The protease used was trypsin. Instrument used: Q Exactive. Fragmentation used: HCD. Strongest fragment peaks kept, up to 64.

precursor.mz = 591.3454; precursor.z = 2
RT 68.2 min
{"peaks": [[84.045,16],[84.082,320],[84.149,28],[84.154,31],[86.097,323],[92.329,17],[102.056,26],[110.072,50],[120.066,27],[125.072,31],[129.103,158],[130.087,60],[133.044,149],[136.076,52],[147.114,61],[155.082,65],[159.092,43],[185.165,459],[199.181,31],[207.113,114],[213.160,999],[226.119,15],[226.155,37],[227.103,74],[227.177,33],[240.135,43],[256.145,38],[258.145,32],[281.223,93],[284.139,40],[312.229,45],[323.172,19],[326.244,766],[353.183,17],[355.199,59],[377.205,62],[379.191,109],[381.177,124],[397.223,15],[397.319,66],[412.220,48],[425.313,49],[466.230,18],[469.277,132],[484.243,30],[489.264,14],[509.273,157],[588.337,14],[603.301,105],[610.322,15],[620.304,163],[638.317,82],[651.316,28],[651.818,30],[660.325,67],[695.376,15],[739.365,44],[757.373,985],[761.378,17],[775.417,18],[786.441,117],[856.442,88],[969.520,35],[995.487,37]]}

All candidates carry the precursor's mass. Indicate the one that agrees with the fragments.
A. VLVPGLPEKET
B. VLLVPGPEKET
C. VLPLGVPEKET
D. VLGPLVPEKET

The answer is VLLVPGPEKET, option B. Matches (b and y ions) = 6 for A, 11 for B, 5 for C and 5 for D.

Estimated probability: 99%
Annotated peaks: imm(E-H2O) 84.045 | imm(K-NH3) 84.082 | imm(L/I) 86.097 | y1-H2O+ 102.056 | y1+ 120.066 | PG internal 155.082 | a2+ 185.165 | LL-CO internal 199.181 | b2+ 213.160 | PE internal 227.103 | LL internal 227.177 | EK-H2O internal 240.135 | EK internal 258.145 | b3+ 326.244 | PEK internal 355.199 | y3+ 377.205 | y7++ 379.191 | PGPE internal 381.177 | a4+ 397.319 | GPEK internal 412.220 | b4+ 425.313 | PEKE internal 484.243 | PGPEK internal 509.273 | y5+ 603.301 | PGPEKE internal 638.317 | y6+ 660.325 | y7-H2O+ 739.365 | y7+ 757.373 | y8+ 856.442 | y9+ 969.520